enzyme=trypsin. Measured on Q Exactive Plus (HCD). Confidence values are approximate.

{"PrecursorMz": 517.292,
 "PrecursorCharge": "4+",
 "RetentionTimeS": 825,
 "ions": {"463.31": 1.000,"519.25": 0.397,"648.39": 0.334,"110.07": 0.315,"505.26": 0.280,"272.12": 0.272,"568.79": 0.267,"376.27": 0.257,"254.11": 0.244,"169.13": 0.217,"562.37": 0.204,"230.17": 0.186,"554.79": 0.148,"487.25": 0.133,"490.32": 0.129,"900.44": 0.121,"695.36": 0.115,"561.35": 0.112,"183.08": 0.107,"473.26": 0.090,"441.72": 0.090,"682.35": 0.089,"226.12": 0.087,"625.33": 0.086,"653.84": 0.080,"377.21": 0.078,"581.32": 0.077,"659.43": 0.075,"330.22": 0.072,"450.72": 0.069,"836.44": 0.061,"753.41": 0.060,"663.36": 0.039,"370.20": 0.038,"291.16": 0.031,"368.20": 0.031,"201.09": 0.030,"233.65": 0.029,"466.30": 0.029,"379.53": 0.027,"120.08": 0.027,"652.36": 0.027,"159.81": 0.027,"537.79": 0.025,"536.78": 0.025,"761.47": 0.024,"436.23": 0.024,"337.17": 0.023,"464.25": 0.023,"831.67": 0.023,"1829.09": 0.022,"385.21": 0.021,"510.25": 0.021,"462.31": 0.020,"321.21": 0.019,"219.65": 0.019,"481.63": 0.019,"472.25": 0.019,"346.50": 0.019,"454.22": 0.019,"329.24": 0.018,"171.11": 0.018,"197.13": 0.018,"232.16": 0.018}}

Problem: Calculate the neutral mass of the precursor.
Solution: Multiplying (m/z − 1.00728) by 4 gives a neutral mass of 2065.139 Da.

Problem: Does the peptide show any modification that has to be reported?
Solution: Yes, report a TMT 6/10/11-plex tag on the N-terminus, oxidation on M6 and a TMT 6/10/11-plex tag on K15.

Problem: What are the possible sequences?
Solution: (+229.16)-VHDATM(+15.99)HVLGTPVSK(+229.16) (prob. 0.99)

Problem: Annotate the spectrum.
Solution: 463.31 -> y2 | 519.25 -> b7(2+) | 110.07 -> imm. H | 568.79 -> b8(2+) | 376.27 -> y1 | 169.13 -> internal PV-28 | 562.37 -> y3 | 230.17 -> intact tag | 900.44 -> b6 | 695.36 -> b11-18(2+) | 441.72 -> b6-18(2+) | 625.33 -> b9(2+) | 653.84 -> b10(2+) | 377.21 -> b5(2+) | 581.32 -> b3 | 659.43 -> y4 | 330.22 -> y4(2+) | 450.72 -> b6(2+) | 836.44 -> b6-64 | 753.41 -> b5 | 291.16 -> b3(2+) | 368.20 -> b5-18(2+) | 233.65 -> b2(2+) | 466.30 -> b2 | 379.53 -> b8(3+) | 652.36 -> b4 | 436.23 -> b10(3+) | 385.21 -> internal TPVS | 510.25 -> b7-18(2+) | 321.21 -> y4-18(2+) | 346.50 -> b7(3+) | 171.11 -> internal LG | 197.13 -> internal PV | 232.16 -> y2(2+)

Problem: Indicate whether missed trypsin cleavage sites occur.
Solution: No missed sites.

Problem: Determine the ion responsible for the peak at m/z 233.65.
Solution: The ion b2(2+) accounts for m/z 233.65: the first 2 residues (VH), charge 2+.